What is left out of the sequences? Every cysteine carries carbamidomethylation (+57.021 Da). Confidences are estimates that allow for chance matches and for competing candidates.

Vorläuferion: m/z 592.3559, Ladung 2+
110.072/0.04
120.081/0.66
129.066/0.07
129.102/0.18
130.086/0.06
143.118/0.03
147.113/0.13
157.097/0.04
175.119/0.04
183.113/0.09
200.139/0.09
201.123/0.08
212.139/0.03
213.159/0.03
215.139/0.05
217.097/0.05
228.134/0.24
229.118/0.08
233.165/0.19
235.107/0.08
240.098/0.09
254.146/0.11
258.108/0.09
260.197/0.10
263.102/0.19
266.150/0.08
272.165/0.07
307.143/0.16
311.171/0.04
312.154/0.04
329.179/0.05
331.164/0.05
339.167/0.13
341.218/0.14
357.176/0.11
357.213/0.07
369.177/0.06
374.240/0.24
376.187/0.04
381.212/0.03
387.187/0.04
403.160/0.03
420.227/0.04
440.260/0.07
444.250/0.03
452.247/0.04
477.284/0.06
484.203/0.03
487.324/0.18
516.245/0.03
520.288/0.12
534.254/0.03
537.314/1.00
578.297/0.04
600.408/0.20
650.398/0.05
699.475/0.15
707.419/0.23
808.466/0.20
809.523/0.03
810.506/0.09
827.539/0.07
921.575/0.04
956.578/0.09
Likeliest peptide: AGVEQVLINLK
Reliability: very high, 99%
Runners-up: none
Monoisotopic mass: 1182.6972 Da | Precursor mass error: +0.0 ppm | Intensity explained: 34% | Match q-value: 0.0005 | Observed mass: 1182.697 Da | Residues the ladder does not order: A1-G2
Peak assignments: b2 at 129.066; y1-H2O at 129.102; y1-NH3 at 130.086; y1 at 147.113; a3 at 200.139; b3 at 228.134; y2 at 260.197; a4 at 329.179; b4-H2O at 339.167; internal QVL at 341.218; b4 at 357.176; y3-NH3 at 357.213; y3 at 374.240; y4 at 487.324; y5 at 600.408; y6 at 699.475; y7-NH3 at 810.506; y7 at 827.539; y8 at 956.578

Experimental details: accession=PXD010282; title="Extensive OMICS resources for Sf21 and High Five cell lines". Organisms in this study: Spodoptera frugiperda and Trichoplusia ni. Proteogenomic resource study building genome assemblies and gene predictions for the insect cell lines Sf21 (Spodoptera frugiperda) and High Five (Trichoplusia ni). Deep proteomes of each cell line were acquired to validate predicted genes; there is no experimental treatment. Recorded for this sample: strain: Sf21; material: cells; extract: tryptic peptides, high pH reversed-phase prefractionated; method: MaxQuant Andromeda peak list, HCD FTMS. Digest: trypsin. Where isotope peaks gave a fragment's charge, it was converted to its singly charged m/z.